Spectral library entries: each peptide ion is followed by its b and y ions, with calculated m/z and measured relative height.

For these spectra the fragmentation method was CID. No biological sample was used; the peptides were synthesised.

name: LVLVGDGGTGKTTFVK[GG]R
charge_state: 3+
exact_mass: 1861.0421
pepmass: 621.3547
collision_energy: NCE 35
213.160, 150 [b(2)]
326.244, 130 [b(3)]
332.200, 20 [y(4)²⁺]
417.257, 40 [y(2)]
425.312, 70 [b(4)]
433.248, 10 [y(6)²⁺]
482.334, 20 [b(5)]
497.296, 10 [y(7)²⁺]
516.325, 70 [y(3)]
525.806, 20 [y(8)²⁺]
549.811, 20 [b(12)²⁺]
576.330, 10 [y(9)²⁺]
597.361, 20 [b(6)]
600.335, 20 [b(13)²⁺]
604.841, 90 [y(10)²⁺]
633.352, 70 [y(11)²⁺]
663.394, 140 [y(4)]
673.869, 20 [b(14)²⁺]
690.865, 60 [y(12)²⁺]
711.404, 20 [b(8)]
719.376, 529 [y(13)²⁺]
764.441, 30 [y(5)]
768.910, 370 [y(14)²⁺]
812.451, 20 [b(9)]
825.452, 999 [y(15)²⁺]
844.473, 30 [b(16)²⁺]
865.489, 20 [y(6)]
874.986, 60 [y(16)²⁺]
997.568, 10 [b(11)]

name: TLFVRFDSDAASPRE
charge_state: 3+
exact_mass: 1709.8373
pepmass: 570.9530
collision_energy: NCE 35
215.139, 90 [b(2)]
362.207, 20 [b(3)]
373.177, 20 [y(7)²⁺]
382.726, 20 [b(6)²⁺]
401.214, 90 [y(3)]
440.240, 90 [b(7)²⁺]
461.276, 20 [b(4)]
474.207, 30 [y(9)²⁺]
483.756, 20 [b(8)²⁺]
488.246, 180 [y(4)]
541.269, 80 [b(9)²⁺]
547.741, 50 [y(10)²⁺]
559.283, 260 [y(5)]
576.788, 20 [b(10)²⁺]
612.306, 160 [b(11)²⁺]
617.377, 20 [b(5)]
625.792, 50 [y(11)²⁺]
630.321, 40 [y(6)]
655.822, 60 [b(12)²⁺]
675.326, 100 [y(12)²⁺]
745.348, 20 [y(7)]
748.860, 999 [y(13)²⁺]
782.399, 30 [b(14)²⁺]
832.380, 10 [y(8)]
879.472, 20 [b(7)]
966.504, 10 [b(8)]
1081.531, 10 [b(9)]

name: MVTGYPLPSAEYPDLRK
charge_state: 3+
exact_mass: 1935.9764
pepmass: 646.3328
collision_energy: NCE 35
231.116, 30 [b(2)]
332.164, 10 [b(3)]
396.224, 10 [y(6)²⁺]
552.249, 60 [b(5)]
588.306, 30 [y(10)²⁺]
628.378, 50 [y(5)]
693.375, 559 [y(12)²⁺]
774.906, 80 [y(13)²⁺]
803.417, 140 [y(14)²⁺]
853.941, 999 [y(15)²⁺]
903.475, 50 [y(16)²⁺]

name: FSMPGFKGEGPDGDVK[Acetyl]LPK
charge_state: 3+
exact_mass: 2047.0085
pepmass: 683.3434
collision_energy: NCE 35
235.108, 10 [b(2)]
366.148, 10 [b(3)]
505.779, 20 [y(9)²⁺]
534.290, 10 [y(10)²⁺]
626.424, 30 [y(5)]
627.322, 10 [y(12)²⁺]
793.415, 20 [y(15)²⁺]
798.472, 20 [y(7)]
841.941, 999 [y(16)²⁺]
902.932, 10 [b(17)²⁺]
907.461, 100 [y(17)²⁺]
950.977, 40 [y(18)²⁺]

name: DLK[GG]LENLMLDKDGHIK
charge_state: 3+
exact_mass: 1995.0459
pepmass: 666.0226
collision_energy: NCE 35
229.118, 20 [b(2)]
260.197, 10 [y(2)]
349.203, 20 [y(6)²⁺]
357.195, 20 [b(5)²⁺]
406.717, 20 [y(7)²⁺]
414.217, 20 [b(6)²⁺]
454.277, 60 [y(4)]
463.259, 30 [y(8)²⁺]
471.256, 230 [b(3)]
528.779, 40 [y(9)²⁺]
536.279, 20 [b(8)²⁺]
569.304, 50 [y(5)]
584.340, 110 [b(4)]
585.321, 60 [y(10)²⁺]
592.821, 160 [b(9)²⁺]
642.342, 110 [y(11)²⁺]
650.334, 70 [b(10)²⁺]
697.399, 50 [y(6)]
706.864, 200 [y(12)²⁺]
713.383, 20 [b(5)]
714.382, 10 [b(11)²⁺]
763.406, 999 [y(13)²⁺]
771.895, 30 [b(12)²⁺]
812.426, 40 [y(7)]
827.426, 30 [b(6)]
868.935, 30 [b(14)²⁺]
884.475, 420 [y(14)²⁺]
925.510, 100 [y(8)]
940.510, 20 [b(7)]
1071.550, 20 [b(8)]
1184.634, 10 [b(9)]

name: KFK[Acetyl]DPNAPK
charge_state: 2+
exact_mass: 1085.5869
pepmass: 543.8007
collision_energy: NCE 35
244.166, 100 [y(2)]
276.171, 20 [b(2)]
315.203, 20 [y(3)]
329.682, 20 [b(5)²⁺]
429.246, 20 [y(4)]
446.276, 30 [b(3)]
479.753, 100 [y(8)²⁺]
526.298, 999 [y(5)]
561.303, 769 [b(4)]
641.325, 50 [y(6)]
772.399, 20 [b(6)]
811.431, 90 [y(7)]
843.436, 180 [b(7)]
958.499, 210 [y(8)]

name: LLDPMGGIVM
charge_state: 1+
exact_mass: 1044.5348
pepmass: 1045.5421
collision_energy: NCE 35
570.296, 40 [b(5)]
627.317, 40 [b(6)]
684.339, 150 [b(7)]
704.347, 310 [y(7)]
797.423, 949 [b(8)]
819.374, 140 [y(8)]
896.491, 999 [b(9)]

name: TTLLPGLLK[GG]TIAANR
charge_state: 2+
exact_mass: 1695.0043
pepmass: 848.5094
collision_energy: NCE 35
289.162, 20 [y(2)]
316.187, 50 [b(3)]
360.199, 60 [y(3)]
429.271, 50 [b(4)]
431.236, 100 [y(4)]
544.320, 50 [y(5)]
583.345, 10 [b(6)]
633.395, 20 [b(11)²⁺]
634.378, 999 [y(11)²⁺]
645.368, 130 [y(6)]
690.920, 220 [y(12)²⁺]
696.429, 30 [b(7)]
747.462, 60 [y(13)²⁺]
809.513, 40 [b(8)]
887.506, 140 [y(7)]
1000.590, 120 [y(8)]
1051.651, 50 [b(9)]
1113.674, 30 [y(9)]
1152.699, 10 [b(10)]
1170.695, 40 [y(10)]
1265.783, 40 [b(11)]
1267.748, 749 [y(11)]
1336.820, 40 [b(12)]
1380.832, 20 [y(12)]
1407.857, 20 [b(13)]

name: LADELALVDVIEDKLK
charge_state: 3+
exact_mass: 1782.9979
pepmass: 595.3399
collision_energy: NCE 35
185.128, 40 [b(2)]
300.155, 20 [b(3)]
388.292, 10 [y(3)]
429.198, 20 [b(4)]
529.808, 20 [y(9)²⁺]
542.282, 20 [b(5)]
586.350, 20 [y(10)²⁺]
621.869, 70 [y(11)²⁺]
678.411, 80 [y(12)²⁺]
726.403, 10 [b(7)]
742.932, 130 [y(13)²⁺]
745.445, 10 [y(6)]
800.446, 999 [y(14)²⁺]
835.964, 240 [y(15)²⁺]
844.514, 20 [y(7)]
959.541, 10 [y(8)]